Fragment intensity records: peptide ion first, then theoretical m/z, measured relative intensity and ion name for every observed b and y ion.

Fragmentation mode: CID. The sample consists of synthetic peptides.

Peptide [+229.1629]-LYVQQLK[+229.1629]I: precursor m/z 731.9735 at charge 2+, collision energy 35
- 343.254, 41.99 <b1>
- 429.784, 4.00 <y5²⁺>
- 479.318, 1.00 <y6²⁺>
- 489.360, 24.00 <y2>
- 506.318, 35.01 <b2>
- 560.850, 3.00 <y7²⁺>
- 602.444, 22.00 <y3>
- 605.386, 35.01 <b3>
- 666.426, 100.00 <b7²⁺>
- 733.445, 1.00 <b4>
- 858.561, 30.00 <y5>
- 861.503, 18.01 <b5>
- 957.629, 32.01 <y6>
- 974.587, 18.01 <b6>
- 1120.693, 52.98 <y7>

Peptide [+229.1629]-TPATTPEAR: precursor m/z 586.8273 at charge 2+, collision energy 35
- 175.119, 5.00 <y1>
- 246.156, 52.00 <y2>
- 287.153, 11.00 <y5²⁺>
- 331.218, 50.00 <b1>
- 375.199, 1.00 <y3>
- 421.722, 1.00 <y8²⁺>
- 472.251, 4.00 <y4>
- 499.308, 4.00 <b3>
- 600.355, 4.00 <b4>
- 674.347, 3.00 <y6>
- 701.403, 21.00 <b5>
- 745.384, 2.00 <y7>
- 798.456, 4.00 <b6>
- 842.437, 100.00 <y8>
- 927.498, 73.00 <b7>
- 998.536, 11.00 <b8>

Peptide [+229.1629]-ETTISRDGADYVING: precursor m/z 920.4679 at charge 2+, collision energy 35
- 359.213, 3.51 <b1>
- 516.780, 10.53 <b7²⁺>
- 561.308, 5.26 <b3>
- 580.809, 3.51 <b9²⁺>
- 638.323, 100.00 <b10²⁺>
- 640.318, 1.75 <y12²⁺>
- 674.392, 8.77 <b4>
- 680.325, 1.75 <y6>
- 690.841, 3.51 <y13²⁺>
- 719.854, 24.56 <b11²⁺>
- 761.424, 5.26 <b5>
- 769.388, 68.41 <b12²⁺>
- 808.384, 3.51 <y8>
- 825.930, 56.15 <b13²⁺>
- 882.952, 31.57 <b14²⁺>
- 1032.552, 15.78 <b7>
- 1160.611, 1.75 <b9>
- 1166.544, 3.51 <y11>
- 1275.638, 8.77 <b10>
- 1380.675, 1.75 <y13>
- 1438.701, 1.75 <b11>
- 1481.723, 3.51 <y14>
- 1537.770, 5.26 <b12>

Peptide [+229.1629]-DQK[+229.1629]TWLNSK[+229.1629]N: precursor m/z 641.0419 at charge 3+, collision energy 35
- 345.197, 62.89 <b1>
- 346.200, 9.68 <y4²⁺>
- 402.742, 1.61 <y5²⁺>
- 415.760, 17.74 <b3²⁺>
- 466.284, 32.25 <b4²⁺>
- 473.256, 12.90 <b2>
- 490.319, 12.90 <y2>
- 495.782, 11.29 <y6²⁺>
- 546.306, 30.64 <y7²⁺>
- 559.324, 100.00 <b5²⁺>
- 577.351, 30.64 <y3>
- 615.866, 88.72 <b6²⁺>
- 672.887, 54.83 <b7²⁺>
- 691.394, 43.55 <y4>
- 716.403, 22.58 <b8²⁺>
- 724.935, 14.51 <y8²⁺>
- 788.964, 48.39 <y9²⁺>
- 804.478, 37.08 <y5>
- 830.514, 9.68 <b3>
- 895.032, 1.61 <b9²⁺>
- 931.561, 3.23 <b4>
- 990.557, 9.68 <y6>
- 1091.605, 4.84 <y7>
- 1117.641, 3.23 <b5>
- 1230.725, 3.23 <b6>
- 1344.768, 1.61 <b7>

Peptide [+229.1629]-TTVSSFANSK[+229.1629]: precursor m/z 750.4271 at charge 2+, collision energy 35
- 331.218, 18.99 <b1>
- 376.276, 22.00 <y1>
- 432.266, 35.01 <b2>
- 463.308, 24.00 <y2>
- 485.264, 2.00 <y7²⁺>
- 531.334, 37.01 <b3>
- 577.351, 31.01 <y3>
- 618.366, 29.00 <b4>
- 648.388, 39.99 <y4>
- 705.398, 23.00 <b5>
- 795.456, 30.00 <y5>
- 852.466, 26.00 <b6>
- 882.488, 43.99 <y6>
- 923.504, 27.00 <b7>
- 969.520, 100.00 <y7>
- 1037.547, 20.00 <b8>
- 1068.589, 31.01 <y8>
- 1124.578, 13.00 <b9>
- 1169.636, 40.99 <y9>

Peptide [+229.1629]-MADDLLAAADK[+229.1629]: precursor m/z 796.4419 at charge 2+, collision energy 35
- 361.211, 12.00 <b1>
- 376.276, 89.99 <y1>
- 432.248, 12.00 <b2>
- 491.303, 18.99 <y2>
- 547.275, 70.02 <b3>
- 562.340, 30.00 <y3>
- 633.377, 41.99 <y4>
- 662.302, 100.00 <b4>
- 704.414, 47.00 <y5>
- 775.386, 58.98 <b5>
- 817.498, 26.00 <y6>
- 888.470, 47.00 <b6>
- 930.582, 74.02 <y7>
- 959.507, 48.00 <b7>
- 1030.544, 32.01 <b8>
- 1045.609, 60.01 <y8>
- 1101.581, 14.00 <b9>
- 1160.636, 16.00 <y9>
- 1216.608, 72.02 <b10>
- 1231.673, 18.01 <y10>

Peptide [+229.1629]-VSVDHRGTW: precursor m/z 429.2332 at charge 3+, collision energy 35
- 205.097, 23.00 <y1>
- 306.145, 6.00 <y2>
- 329.239, 87.01 <b1>
- 363.166, 3.00 <y3>
- 384.216, 11.00 <b5²⁺>
- 386.180, 21.00 <y6²⁺>
- 416.271, 18.99 <b2>
- 435.714, 2.00 <y7²⁺>
- 462.267, 14.00 <b6²⁺>
- 479.230, 2.00 <y8²⁺>
- 490.777, 6.00 <b7²⁺>
- 515.339, 14.00 <b3>
- 519.267, 37.99 <y4>
- 541.301, 100.00 <b8²⁺>
- 630.366, 62.99 <b4>
- 656.326, 12.00 <y5>
- 771.353, 6.00 <y6>

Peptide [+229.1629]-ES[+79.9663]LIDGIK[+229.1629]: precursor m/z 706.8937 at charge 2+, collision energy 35
- 331.208, 30.00 <y4²⁺>
- 359.213, 12.00 <b1>
- 376.276, 96.00 <y1>
- 444.292, 42.99 <y6²⁺>
- 489.360, 24.00 <y2>
- 526.211, 12.00 <b2>
- 527.791, 11.00 <y7²⁺>
- 546.381, 100.00 <y3>
- 639.295, 13.00 <b3>
- 661.408, 52.00 <y4>
- 752.379, 21.00 <b4>
- 774.492, 18.01 <y5>
- 867.406, 30.00 <b5>
- 887.576, 30.00 <y6>
- 924.428, 11.00 <b6>
- 1037.512, 24.00 <b7>
- 1054.575, 6.00 <y7>

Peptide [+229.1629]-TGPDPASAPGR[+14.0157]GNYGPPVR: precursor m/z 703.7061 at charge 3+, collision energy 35
- 331.218, 1.00 <b1>
- 388.239, 1.00 <b2>
- 592.320, 1.00 <y11²⁺>
- 600.319, 41.99 <b4>
- 671.355, 1.00 <y13²⁺>
- 755.400, 100.00 <y15²⁺>
- 768.409, 1.00 <b6>
- 821.413, 3.00 <b15²⁺>
- 859.442, 3.00 <y8>
- 861.440, 2.00 <y17²⁺>
- 889.950, 4.00 <y18²⁺>
- 926.478, 2.00 <b8>
- 968.000, 3.00 <b18²⁺>

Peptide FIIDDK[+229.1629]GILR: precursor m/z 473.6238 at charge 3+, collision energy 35
- 175.119, 9.00 <y1>
- 229.658, 4.00 <y4²⁺>
- 261.160, 13.00 <b2>
- 288.203, 2.00 <y2>
- 374.244, 2.00 <b3>
- 401.287, 2.00 <y3>
- 408.287, 38.99 <y5²⁺>
- 458.309, 8.00 <y4>
- 465.800, 4.00 <y6²⁺>
- 489.271, 1.00 <b4>
- 509.792, 2.00 <b7²⁺>
- 523.314, 21.00 <y7²⁺>
- 566.334, 5.00 <b8²⁺>
- 579.856, 100.00 <y8²⁺>
- 604.298, 2.00 <b5>
- 622.876, 7.00 <b9²⁺>
- 636.398, 4.00 <y9²⁺>

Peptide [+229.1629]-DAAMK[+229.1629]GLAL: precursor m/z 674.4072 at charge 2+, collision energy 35
- 345.197, 16.00 <b1>
- 416.234, 8.00 <b2>
- 487.271, 10.00 <b3>
- 488.289, 27.00 <b5²⁺>
- 516.799, 27.00 <b6²⁺>
- 573.341, 100.00 <b7²⁺>
- 608.860, 70.02 <b8²⁺>
- 618.312, 54.98 <b4>
- 730.502, 9.00 <y5>
- 861.543, 8.00 <y6>
- 932.580, 9.00 <y7>
- 1003.617, 17.00 <y8>

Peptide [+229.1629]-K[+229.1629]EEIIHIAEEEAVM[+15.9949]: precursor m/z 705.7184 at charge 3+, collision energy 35
- 265.122, 5.56 <y2>
- 465.201, 2.78 <y4>
- 594.244, 61.08 <y5>
- 604.874, 13.88 <b6²⁺>
- 635.821, 5.56 <y11²⁺>
- 661.416, 11.11 <b7²⁺>
- 696.934, 8.33 <b8²⁺>
- 761.456, 13.88 <b9²⁺>
- 825.977, 11.11 <b10²⁺>
- 845.513, 2.78 <b3>
- 890.498, 38.88 <b11²⁺>
- 926.017, 100.00 <b12²⁺>
- 975.551, 80.54 <b13²⁺>

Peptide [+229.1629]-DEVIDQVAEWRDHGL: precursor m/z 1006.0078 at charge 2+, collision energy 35
- 326.182, 3.92 <y3>
- 345.197, 9.80 <b1>
- 441.209, 3.92 <y4>
- 474.240, 17.65 <b2>
- 541.773, 9.80 <y9²⁺>
- 573.308, 19.60 <b3>
- 597.310, 3.92 <y5>
- 686.392, 11.77 <b4>
- 719.857, 3.92 <y12²⁺>
- 769.392, 3.92 <y13²⁺>
- 783.390, 49.02 <y6>
- 785.907, 11.77 <b11²⁺>
- 801.419, 98.05 <b5>
- 833.913, 5.88 <y14²⁺>
- 843.420, 68.60 <b12²⁺>
- 912.432, 27.44 <y7>
- 929.478, 21.57 <b6>
- 940.460, 100.00 <b14²⁺>
- 983.469, 29.42 <y8>
- 1028.546, 13.72 <b7>
- 1082.538, 7.84 <y9>
- 1099.583, 7.84 <b8>
- 1210.596, 56.88 <y10>
- 1228.626, 29.42 <b9>
- 1325.623, 15.69 <y11>
- 1414.705, 3.92 <b10>
- 1438.707, 9.80 <y12>
- 1537.776, 7.84 <y13>
- 1666.818, 9.80 <y14>
- 1685.833, 3.92 <b12>

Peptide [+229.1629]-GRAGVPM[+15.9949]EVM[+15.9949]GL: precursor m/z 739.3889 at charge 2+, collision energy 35
- 287.192, 1.00 <b1>
- 336.159, 7.00 <y3>
- 435.227, 5.00 <y4>
- 443.293, 5.00 <b2>
- 457.758, 2.00 <b7²⁺>
- 514.330, 3.00 <b3>
- 522.279, 49.00 <b8²⁺>
- 564.270, 1.00 <y5>
- 571.351, 4.00 <b4>
- 571.813, 54.98 <b9²⁺>
- 645.331, 58.98 <b10²⁺>
- 670.420, 100.00 <b5>
- 673.842, 60.01 <b11²⁺>
- 711.305, 1.00 <y6>
- 808.358, 62.99 <y7>
- 907.426, 1.00 <y8>
- 914.508, 5.00 <b7>
- 1035.485, 3.00 <y10>
- 1043.551, 8.00 <b8>
- 1142.619, 16.00 <b9>
- 1191.586, 2.00 <y11>